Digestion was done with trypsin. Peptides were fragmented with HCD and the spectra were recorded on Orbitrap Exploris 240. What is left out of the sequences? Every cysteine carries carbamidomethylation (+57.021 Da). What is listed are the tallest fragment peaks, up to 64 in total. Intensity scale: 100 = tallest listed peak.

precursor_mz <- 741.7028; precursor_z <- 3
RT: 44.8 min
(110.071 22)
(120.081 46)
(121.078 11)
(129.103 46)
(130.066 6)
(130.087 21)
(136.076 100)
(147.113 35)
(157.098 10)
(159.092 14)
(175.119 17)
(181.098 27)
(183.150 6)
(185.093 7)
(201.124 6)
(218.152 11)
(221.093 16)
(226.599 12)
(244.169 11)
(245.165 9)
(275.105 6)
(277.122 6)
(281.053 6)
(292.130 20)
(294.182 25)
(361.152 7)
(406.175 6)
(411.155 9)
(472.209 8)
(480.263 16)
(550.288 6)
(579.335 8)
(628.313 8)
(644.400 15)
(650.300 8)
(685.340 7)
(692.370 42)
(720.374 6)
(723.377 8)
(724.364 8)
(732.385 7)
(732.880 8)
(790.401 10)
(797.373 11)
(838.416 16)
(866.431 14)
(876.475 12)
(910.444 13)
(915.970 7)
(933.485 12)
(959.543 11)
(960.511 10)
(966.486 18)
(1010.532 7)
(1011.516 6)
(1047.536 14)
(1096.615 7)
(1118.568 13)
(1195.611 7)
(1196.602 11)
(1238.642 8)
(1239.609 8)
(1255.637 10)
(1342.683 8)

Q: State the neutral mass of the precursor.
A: 2222.087 Da, obtained as 3 × (m/z − 1.00728).

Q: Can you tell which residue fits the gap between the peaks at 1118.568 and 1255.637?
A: gap=137.069; residue=histidine (H); residue mass=137.059

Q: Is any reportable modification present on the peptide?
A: Nope.

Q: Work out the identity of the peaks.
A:
y(1) +R 175.119
y(7) 790.401
y(9) +GI 960.511
y(10) +S 1047.536
y(11) +A 1118.568
y(12) +H 1255.637
y(12) 2+ 628.313
y(16) 2+ 866.431
y(17) 2+ +V 915.970
y(18) 2+ +T 966.486
b(2) +YQ 292.130
b(14) 2+ 797.373
b(2)-NH3 275.105
immonium H 110.071
immonium F 120.081
immonium Y 136.076

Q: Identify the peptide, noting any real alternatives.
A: {"YQTVFELSHASGICTGTPVR": 0.99}

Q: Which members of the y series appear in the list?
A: y1, y7, y9, y10, y11, y12, y16, y17 and y18.

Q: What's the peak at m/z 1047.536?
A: The ion y(10) gives the peak at m/z 1047.536; it corresponds to the last 10 residues (SGICTGTPVR), charge 1+.

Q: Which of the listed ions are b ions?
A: b2 and b14.